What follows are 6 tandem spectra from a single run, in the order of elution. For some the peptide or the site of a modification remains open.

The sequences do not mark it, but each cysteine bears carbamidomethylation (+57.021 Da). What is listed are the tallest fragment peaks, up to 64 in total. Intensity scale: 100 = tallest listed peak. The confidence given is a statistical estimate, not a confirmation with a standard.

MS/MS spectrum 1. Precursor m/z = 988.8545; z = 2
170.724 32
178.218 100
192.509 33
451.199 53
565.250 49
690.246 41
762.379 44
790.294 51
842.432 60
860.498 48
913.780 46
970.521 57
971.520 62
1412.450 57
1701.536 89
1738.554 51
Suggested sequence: WRCDGDTDCMDSSDEK 60%
Assignments: 565.25: y5 | 790.29: b6 | 1412.45: b11 | 1701.54: b14

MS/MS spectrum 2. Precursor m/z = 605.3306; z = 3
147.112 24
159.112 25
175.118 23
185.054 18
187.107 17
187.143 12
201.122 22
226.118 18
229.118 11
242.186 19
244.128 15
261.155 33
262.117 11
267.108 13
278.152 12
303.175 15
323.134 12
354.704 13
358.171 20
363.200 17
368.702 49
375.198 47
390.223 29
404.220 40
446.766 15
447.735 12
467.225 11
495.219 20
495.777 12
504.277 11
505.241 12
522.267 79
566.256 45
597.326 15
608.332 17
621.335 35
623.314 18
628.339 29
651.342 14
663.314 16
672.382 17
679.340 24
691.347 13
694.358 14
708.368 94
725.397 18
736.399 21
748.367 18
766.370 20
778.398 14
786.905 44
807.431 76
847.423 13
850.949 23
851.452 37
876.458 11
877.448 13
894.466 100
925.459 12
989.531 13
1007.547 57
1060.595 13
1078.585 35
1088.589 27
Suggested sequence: LKDIEHALSVSVFNNK 99%
Taxon: Homo sapiens | Residues whose order the peaks leave open: D3-E5
Assignments: 147.11: y1 | 159.11: internal SV-CO | 187.11: internal SV | 201.12: internal LS | 229.12: internal DI | 242.19: b2 | 244.13: y2-NH3 | 261.16: y2 | 262.12: internal FN | 267.11: internal EH | 358.17: y3-NH3 | 368.70: b6(2+) | 375.20: y3 | 404.22: b7(2+) | 447.74: y8(2+) | 495.22: internal DIEH | 504.28: b9(2+) | 505.24: y4-NH3 | 522.27: y4 | 597.33: b11(2+) | 608.33: y11(2+) | 621.34: y5 | 691.35: y6-NH3 | 708.37: y6 | 736.40: b6 | 778.40: y14-NH3(2+) | 786.91: y14(2+) | 807.43: b7 | 850.95: y15(2+) | 851.45: y15(2+) 13C | 876.46: y8-H2O | 877.45: y8-NH3 | 894.47: y8 | 989.53: b9-H2O | 1007.55: b9 | 1078.59: y10

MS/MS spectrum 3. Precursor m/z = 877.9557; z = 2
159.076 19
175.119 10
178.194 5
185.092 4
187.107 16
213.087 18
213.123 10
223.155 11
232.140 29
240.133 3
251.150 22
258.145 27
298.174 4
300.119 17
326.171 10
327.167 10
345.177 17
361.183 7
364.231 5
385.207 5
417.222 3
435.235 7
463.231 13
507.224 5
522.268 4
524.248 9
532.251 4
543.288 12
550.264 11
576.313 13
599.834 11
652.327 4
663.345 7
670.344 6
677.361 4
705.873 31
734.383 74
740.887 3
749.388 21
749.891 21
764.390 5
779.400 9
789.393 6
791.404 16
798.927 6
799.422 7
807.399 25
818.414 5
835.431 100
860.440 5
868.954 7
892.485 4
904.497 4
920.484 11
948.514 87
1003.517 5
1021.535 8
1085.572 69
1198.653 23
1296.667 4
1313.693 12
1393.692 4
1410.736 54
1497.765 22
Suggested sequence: SAVSPDLHITPIYEGR 99%
Taxon: Homo sapiens | Residues whose order the peaks leave open: S1-A2, P11-I12
Assignments: 159.08: b2 | 175.12: y1 | 185.09: internal SP | 187.11: internal VS | 213.09: internal PD | 223.16: internal LH-CO | 232.14: y2 | 240.13: b3-H2O | 251.15: internal LH | 258.15: b3 | 300.12: internal SPD | 326.17: internal PDL | 327.17: b4-H2O | 345.18: b4 | 361.18: y3 | 364.23: internal LHI | 463.23: internal PDLH | 507.22: y4-NH3 | 524.25: y4 | 543.29: y9(2+) | 576.31: internal PDLHI | 599.83: y10(2+) | 652.33: b7-H2O | 670.34: b7 | 677.36: internal PDLHIT | 705.87: y12(2+) | 734.38: y6 | 749.39: y13(2+) | 749.89: y13(2+) 13C | 779.40: a8 | 789.39: b8-H2O | 798.93: y14(2+) | 799.42: y14(2+) 13C | 807.40: b8 | 835.43: y7 | 868.95: prec-H2O(2+) | 892.49: a9 | 920.48: b9 | 948.51: y8 | 1003.52: b10-H2O | 1021.54: b10 | 1085.57: y9 | 1198.65: y10 | 1296.67: y11-NH3 | 1313.69: y11 | 1410.74: y12 | 1497.77: y13

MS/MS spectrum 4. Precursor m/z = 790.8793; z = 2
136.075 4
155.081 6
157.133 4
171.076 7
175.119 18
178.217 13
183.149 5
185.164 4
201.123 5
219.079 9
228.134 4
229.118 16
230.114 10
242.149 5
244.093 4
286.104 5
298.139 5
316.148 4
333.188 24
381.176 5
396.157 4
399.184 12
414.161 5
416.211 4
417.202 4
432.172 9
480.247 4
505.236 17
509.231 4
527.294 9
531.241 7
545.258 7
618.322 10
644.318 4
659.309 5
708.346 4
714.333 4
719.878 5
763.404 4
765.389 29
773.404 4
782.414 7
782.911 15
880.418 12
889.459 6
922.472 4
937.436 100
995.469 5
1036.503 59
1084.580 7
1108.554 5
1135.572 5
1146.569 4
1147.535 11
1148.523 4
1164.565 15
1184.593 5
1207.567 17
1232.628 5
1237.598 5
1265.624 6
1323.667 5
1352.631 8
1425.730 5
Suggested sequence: LDSTQVGDFLGDSAR 99%
Taxon: Homo sapiens | Residues whose order the peaks leave open: L1-D2, G11-D12, S13-A14
Assignments: 175.12: y1 | 201.12: a2 | 228.13: internal QV | 229.12: b2 | 230.11: internal TQ | 298.14: b3-H2O | 316.15: b3 | 333.19: y3 | 399.18: b4-H2O | 416.21: internal STQV | 417.20: b4 | 432.17: internal DSTQ | 505.24: y5 | 545.26: b5 | 618.32: y6 | 644.32: b6 | 765.39: y7 | 880.42: y8 | 937.44: y9 | 1036.50: y10 | 1146.57: y11-H2O | 1147.54: y11-NH3 | 1164.57: y11 | 1265.62: y12 | 1352.63: y13

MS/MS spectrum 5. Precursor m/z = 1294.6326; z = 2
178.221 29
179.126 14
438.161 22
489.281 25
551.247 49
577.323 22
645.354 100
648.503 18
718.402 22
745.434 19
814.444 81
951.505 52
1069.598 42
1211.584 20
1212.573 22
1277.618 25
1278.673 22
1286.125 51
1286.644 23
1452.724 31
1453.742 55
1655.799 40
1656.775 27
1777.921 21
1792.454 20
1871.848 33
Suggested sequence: KSFELLSESDGALMEHPEVSQVR 90%
Taxon: Homo sapiens | Residues whose order the peaks leave open: K1-L6, S7-D10, G11-L13, M14-E15, E18-V19, S20-R23
Assignments: 489.28: y4 | 718.40: b6 | 814.44: y7 | 951.51: y8 | 1211.58: y10 | 1286.13: prec-NH3(2+) | 1452.72: y13 | 1871.85: b17

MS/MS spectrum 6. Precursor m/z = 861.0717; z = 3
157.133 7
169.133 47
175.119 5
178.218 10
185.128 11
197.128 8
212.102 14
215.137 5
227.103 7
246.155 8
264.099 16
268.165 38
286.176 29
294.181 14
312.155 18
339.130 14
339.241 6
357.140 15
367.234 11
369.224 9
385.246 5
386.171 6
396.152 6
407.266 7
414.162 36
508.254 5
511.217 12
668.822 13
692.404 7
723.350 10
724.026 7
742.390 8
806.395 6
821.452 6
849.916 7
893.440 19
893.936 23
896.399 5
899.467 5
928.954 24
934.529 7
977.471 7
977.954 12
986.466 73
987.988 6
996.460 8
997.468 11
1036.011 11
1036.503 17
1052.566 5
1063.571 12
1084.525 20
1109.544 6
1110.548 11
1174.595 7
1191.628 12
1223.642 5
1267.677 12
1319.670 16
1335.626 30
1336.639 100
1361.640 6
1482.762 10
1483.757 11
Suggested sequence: (pyro)-QTSGGPVDASSEYQQELERELFK 99%
Taxon: Homo sapiens | Residues whose order the peaks leave open: Q1-G4, R19-E20, F22-K23
Assignments: 212.10: internal GGP | 294.18: y2 | 312.16: internal PVD | 339.13: b4-H2O | 357.14: b4 | 396.15: b5-H2O | 407.27: y3 | 414.16: b5 | 511.22: b6 | 692.40: y5 | 806.40: y12(2+) | 821.45: y6 | 849.92: y13(2+) | 893.44: y14(2+) | 893.94: y14(2+) 13C | 928.95: y15(2+) | 934.53: y7 | 977.47: y16-H2O(2+) | 977.95: y16-NH3(2+) | 986.47: y16(2+) | 1036.01: y17(2+) | 1063.57: y8 | 1084.53: y18(2+) | 1174.60: y9-NH3 | 1191.63: y9 | 1319.67: y10 | 1482.76: y11 | 1483.76: y11 13C

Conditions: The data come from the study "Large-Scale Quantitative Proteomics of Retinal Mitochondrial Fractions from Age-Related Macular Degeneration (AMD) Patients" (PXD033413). The sample was obtained from Homo sapiens. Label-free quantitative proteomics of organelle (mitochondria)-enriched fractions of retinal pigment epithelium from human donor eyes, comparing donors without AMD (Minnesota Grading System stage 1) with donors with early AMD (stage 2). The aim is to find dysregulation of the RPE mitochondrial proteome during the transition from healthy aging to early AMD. Conditions of this sample: material: retinal pigment epithelium, organelle-enriched fraction; clinical group: no AMD (Minnesota Grading System stage 1). Protein cleavage by trypsin. Source instrument: Orbitrap Fusion Lumos.